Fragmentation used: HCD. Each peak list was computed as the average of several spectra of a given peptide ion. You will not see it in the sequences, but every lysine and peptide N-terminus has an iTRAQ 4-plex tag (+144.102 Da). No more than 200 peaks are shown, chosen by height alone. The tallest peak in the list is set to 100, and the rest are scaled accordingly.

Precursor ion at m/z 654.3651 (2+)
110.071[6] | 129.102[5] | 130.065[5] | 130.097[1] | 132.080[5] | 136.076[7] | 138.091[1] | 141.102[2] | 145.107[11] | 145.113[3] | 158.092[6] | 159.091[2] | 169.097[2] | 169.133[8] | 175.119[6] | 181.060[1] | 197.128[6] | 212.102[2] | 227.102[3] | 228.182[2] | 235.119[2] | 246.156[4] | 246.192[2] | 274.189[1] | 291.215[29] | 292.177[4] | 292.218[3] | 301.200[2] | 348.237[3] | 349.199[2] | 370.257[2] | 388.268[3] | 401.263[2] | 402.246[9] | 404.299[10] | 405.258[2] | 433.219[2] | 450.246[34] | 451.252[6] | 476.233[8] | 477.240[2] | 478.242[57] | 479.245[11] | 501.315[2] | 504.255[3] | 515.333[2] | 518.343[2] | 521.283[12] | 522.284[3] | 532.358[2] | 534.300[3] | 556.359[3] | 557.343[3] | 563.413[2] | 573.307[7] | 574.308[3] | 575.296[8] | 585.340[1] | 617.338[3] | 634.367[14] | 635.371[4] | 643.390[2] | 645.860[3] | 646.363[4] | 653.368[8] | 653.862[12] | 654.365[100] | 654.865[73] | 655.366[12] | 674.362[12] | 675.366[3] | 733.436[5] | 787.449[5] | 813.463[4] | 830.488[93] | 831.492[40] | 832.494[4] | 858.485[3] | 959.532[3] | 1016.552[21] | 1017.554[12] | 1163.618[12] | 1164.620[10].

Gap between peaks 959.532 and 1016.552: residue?
Gap: 57.020 | Match: glycine (G) | Residue mass: 57.021

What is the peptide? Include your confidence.
* FGEPVLAGFAR	99%

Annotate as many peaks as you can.
654.365: prec^2+, 830.488: y8, 654.865: prec^2+ isotope, 478.242: b3, 831.492: y8 isotope, 450.246: y4, 1016.552: y10, 634.367: y6, 1017.554: y10 isotope, 674.362: b5, 521.283: y5, 655.366: prec^2+ 2nd isotope, 145.107: intact tag, 479.245: b3 isotope, 575.296: b4, 169.133: int. PV-CO, 197.128: int. PV, 175.119: y1, 158.092: y1-NH3, 451.252: y4 isotope, 733.436: y7, 787.449: b6, 292.177: b1, 246.156: y2, 813.463: y8-NH3, 646.363: a5, 635.371: y6 isotope, 832.494: y8 2nd isotope, 617.338: y6-NH3, 504.255: y5-NH3, 522.284: y5 isotope, 858.485: b7, 675.366: b5 isotope, 959.532: y9, 227.102: int. EP, 349.199: b2, 433.219: y4-NH3, 585.340: int. PVLAGF

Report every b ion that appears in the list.
b1, b2, b3, b4, b5, b6 and b7.

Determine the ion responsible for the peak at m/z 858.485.
Peak m/z 858.485 -> b7: the first 7 residues (FGEPVLA), charge 1+.

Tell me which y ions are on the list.
y1, y2, y4, y5, y6, y7, y8, y9 and y10.